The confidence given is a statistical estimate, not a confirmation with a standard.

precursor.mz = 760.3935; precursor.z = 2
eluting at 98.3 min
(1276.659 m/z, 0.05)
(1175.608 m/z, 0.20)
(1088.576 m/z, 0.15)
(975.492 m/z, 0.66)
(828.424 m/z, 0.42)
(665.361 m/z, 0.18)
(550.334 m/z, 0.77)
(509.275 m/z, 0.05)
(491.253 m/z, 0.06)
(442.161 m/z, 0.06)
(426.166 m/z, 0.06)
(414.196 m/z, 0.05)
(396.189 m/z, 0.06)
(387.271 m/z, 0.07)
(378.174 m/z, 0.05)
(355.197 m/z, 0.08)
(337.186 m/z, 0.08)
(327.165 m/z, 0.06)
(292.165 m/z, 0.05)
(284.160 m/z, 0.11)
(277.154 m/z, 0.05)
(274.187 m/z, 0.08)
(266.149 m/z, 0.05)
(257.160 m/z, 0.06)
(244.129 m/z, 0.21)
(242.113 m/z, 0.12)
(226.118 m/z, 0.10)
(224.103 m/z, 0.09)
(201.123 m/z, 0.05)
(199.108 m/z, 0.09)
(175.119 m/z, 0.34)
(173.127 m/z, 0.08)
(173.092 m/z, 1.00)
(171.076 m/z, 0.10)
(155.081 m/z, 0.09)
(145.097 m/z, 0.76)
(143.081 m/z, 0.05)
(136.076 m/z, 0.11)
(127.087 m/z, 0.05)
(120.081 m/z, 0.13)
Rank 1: TAATSLFYDYLVR - 99%
Mods: none
Elemental formula: C71H106N16O21
Calculated monoisotopic mass: 1518.7718 Da
Mass error: +0.4 ppm
Matched intensity: 86%
Bond coverage: 11 of 12
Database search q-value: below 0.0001
Measured neutral mass: 1518.772 Da
Ions assigned: 175.119 y1+, 274.187 y2+, 387.271 y3+, 550.334 y4+, 665.361 y5+, 828.424 y6+, 975.492 y7+, 1088.576 y8+, 1175.608 y9+, 1276.659 y10+, 173.092 b2+, 244.129 b3+, 257.160 y2-NH3+, 155.081 b2-H2O+, 226.118 b3-H2O+, 327.165 b4-H2O+, 414.196 b5-H2O+, 145.097 a2+, 143.081 internal AA, 173.127 internal SL-CO, 201.123 internal SL, 277.154 internal YL, 426.166 internal FYD, 442.161 internal YDY, 491.253 internal DYLV, 120.081 imm F, 136.076 imm Y

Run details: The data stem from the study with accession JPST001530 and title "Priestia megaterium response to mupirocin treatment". The analysed material came from Priestia megaterium NBRC 15308 = ATCC 14581. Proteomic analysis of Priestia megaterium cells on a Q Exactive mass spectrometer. Recorded for this sample: strain: NBRC 15308 (ATCC 14581). The digestion used trypsin. Acquisition instrument: Q Exactive.